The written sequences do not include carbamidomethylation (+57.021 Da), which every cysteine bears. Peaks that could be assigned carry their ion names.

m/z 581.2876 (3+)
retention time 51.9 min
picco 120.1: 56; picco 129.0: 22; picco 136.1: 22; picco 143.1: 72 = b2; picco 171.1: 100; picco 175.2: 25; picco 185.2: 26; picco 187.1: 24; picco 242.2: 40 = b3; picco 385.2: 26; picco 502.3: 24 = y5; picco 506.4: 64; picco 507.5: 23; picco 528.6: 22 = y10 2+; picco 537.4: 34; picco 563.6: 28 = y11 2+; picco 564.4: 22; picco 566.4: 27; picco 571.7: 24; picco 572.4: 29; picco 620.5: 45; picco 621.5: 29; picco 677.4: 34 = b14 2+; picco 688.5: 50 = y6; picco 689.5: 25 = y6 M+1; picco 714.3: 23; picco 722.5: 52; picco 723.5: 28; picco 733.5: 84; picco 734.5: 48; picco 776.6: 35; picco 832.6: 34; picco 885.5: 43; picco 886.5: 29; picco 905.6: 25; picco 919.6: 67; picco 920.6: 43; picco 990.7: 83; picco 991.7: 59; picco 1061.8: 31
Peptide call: AAVDDGSAPNGVWIGGQK (prob. 90%)
Calculated monoisotopic mass: 1740.8431 Da; Share of listed intensity explained: 19%; Bond coverage: 7 of 17

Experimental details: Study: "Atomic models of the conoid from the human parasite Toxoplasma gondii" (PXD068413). The specimen is from Toxoplasma gondii. Digest: trypsin. The instrument in this experiment was Orbitrap Eclipse. Fragment m/z values are accurate only to about 0.5.